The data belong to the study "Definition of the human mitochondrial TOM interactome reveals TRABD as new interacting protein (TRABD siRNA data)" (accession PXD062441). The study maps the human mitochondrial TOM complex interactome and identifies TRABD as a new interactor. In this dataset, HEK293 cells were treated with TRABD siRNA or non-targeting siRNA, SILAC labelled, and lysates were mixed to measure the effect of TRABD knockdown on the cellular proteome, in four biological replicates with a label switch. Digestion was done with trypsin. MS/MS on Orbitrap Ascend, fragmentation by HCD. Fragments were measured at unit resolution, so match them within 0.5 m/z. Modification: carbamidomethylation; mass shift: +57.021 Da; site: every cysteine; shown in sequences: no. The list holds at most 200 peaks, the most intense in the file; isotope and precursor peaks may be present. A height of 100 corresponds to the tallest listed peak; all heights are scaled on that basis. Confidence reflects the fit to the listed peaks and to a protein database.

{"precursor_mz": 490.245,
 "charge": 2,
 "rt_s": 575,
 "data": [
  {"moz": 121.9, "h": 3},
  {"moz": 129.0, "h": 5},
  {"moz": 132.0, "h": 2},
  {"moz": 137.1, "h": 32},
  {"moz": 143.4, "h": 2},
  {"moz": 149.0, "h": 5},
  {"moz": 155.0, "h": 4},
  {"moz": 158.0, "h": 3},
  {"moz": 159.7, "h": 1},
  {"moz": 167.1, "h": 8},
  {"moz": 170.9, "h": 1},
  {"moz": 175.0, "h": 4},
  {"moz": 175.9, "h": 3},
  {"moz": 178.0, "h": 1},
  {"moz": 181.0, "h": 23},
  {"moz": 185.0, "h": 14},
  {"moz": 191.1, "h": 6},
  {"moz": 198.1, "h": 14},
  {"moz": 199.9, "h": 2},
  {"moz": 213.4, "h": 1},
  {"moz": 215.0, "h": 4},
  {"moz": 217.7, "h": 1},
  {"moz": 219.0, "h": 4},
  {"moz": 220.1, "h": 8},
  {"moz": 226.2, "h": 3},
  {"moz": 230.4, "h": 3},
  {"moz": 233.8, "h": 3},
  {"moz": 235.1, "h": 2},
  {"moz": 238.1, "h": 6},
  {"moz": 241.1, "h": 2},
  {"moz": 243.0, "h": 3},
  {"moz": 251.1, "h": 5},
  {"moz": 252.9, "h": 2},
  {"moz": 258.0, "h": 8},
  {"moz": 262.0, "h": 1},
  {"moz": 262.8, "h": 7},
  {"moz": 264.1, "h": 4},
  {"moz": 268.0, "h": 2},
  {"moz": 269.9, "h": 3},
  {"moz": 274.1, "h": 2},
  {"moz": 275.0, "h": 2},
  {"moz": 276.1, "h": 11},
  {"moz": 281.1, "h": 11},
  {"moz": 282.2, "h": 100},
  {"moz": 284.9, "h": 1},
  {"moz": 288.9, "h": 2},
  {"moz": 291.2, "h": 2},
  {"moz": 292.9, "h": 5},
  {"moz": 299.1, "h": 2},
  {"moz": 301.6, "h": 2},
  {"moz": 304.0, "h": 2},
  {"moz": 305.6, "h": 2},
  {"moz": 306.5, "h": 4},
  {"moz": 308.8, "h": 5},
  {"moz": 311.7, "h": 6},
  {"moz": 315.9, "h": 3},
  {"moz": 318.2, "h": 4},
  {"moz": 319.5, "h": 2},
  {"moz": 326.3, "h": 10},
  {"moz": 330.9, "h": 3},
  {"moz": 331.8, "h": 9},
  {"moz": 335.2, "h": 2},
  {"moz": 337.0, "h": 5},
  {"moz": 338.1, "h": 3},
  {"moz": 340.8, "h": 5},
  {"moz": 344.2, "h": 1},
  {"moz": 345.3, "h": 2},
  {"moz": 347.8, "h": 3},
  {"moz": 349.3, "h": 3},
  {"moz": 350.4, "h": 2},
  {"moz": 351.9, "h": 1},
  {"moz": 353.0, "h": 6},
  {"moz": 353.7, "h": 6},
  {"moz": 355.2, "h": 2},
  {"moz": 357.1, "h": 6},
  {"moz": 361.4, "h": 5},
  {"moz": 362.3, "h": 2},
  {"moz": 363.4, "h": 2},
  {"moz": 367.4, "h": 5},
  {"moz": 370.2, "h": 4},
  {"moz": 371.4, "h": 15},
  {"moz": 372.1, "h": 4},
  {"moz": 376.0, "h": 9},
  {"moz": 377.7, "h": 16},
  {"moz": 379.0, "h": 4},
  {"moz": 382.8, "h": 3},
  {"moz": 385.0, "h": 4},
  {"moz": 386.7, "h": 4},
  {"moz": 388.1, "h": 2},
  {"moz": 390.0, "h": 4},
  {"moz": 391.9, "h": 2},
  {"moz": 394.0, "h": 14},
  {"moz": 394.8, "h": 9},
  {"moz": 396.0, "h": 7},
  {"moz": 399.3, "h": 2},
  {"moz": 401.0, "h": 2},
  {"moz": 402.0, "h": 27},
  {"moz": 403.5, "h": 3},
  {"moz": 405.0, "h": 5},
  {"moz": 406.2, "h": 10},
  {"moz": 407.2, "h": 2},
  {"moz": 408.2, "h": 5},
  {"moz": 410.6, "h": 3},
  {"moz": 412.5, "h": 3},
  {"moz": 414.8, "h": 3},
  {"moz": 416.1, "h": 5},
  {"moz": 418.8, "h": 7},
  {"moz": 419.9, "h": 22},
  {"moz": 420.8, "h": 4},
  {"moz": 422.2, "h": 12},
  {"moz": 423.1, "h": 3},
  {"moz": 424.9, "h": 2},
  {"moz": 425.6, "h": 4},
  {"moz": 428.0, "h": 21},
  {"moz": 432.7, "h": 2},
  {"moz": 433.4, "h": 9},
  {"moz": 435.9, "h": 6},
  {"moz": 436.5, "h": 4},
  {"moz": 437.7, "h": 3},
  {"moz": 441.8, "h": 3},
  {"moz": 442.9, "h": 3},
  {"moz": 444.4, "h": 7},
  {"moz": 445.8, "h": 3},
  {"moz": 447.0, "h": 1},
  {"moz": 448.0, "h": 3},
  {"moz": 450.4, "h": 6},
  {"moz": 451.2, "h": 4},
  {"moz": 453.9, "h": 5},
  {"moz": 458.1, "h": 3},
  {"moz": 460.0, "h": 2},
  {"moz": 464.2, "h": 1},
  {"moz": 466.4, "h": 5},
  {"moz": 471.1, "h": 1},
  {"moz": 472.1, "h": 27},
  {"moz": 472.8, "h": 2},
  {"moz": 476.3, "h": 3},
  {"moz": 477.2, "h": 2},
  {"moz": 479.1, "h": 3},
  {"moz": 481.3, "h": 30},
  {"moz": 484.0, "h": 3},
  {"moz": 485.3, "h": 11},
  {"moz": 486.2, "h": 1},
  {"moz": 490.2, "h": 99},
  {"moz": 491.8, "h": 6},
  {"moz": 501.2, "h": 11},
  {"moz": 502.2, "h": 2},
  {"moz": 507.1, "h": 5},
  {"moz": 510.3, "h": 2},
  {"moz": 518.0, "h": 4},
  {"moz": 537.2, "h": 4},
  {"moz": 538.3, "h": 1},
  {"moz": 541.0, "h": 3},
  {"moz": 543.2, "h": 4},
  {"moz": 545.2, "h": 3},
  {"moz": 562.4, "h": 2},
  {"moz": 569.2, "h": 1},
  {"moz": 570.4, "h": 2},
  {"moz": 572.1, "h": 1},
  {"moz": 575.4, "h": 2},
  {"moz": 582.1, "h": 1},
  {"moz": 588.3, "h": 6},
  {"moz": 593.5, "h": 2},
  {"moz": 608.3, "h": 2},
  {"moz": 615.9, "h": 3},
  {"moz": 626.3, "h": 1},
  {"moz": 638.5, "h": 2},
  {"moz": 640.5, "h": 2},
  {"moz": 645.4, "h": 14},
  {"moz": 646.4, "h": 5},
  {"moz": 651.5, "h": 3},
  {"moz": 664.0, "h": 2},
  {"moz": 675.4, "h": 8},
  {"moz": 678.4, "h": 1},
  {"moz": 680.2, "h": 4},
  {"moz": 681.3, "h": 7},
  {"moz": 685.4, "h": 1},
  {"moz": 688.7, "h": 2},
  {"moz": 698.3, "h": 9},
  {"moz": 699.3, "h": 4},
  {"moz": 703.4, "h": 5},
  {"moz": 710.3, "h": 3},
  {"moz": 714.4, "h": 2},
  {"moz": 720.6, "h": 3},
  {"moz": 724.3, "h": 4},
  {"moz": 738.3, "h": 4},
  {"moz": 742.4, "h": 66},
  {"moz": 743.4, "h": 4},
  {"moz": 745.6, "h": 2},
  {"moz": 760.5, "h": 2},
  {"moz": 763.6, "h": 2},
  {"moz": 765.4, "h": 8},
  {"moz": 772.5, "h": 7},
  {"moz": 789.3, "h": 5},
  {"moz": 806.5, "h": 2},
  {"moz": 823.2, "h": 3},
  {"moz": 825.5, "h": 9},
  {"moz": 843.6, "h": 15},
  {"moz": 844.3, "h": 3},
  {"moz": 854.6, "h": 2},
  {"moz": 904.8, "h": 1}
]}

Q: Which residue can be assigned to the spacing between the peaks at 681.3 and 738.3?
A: The spacing of 57.0 matches glycine (G), whose residue mass is 57.0.

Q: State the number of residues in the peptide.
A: Number of residues: 9.

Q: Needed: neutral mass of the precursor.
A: 978.475 Da, from (m/z − 1.00728) × 2.

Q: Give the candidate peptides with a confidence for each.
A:
  K[Label:13C(6)15N(2)]TPCGEGSK[Label:13C(6)15N(2)]: 99%

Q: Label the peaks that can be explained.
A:
137.1 y1-H2O
282.2 y3-NH3
299.1 y3
318.2 b3-NH3
422.2 y8++
481.3 p-H2O++
485.3 y5
486.2 y5 iso1
645.4 y6
646.4 y6 iso1
681.3 b6
724.3 y7-H2O
738.3 b7
742.4 y7
743.4 y7 iso1
825.5 b8

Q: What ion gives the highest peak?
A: You are looking at y3-NH3 at m/z 282.2, which corresponds to the last 3 residues (GSK), charge 1+ after loss of ammonia.

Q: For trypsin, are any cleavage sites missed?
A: Zero missed sites.

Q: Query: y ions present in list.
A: y3, y5, y6, y7 and y8.

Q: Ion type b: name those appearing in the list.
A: b6, b7 and b8.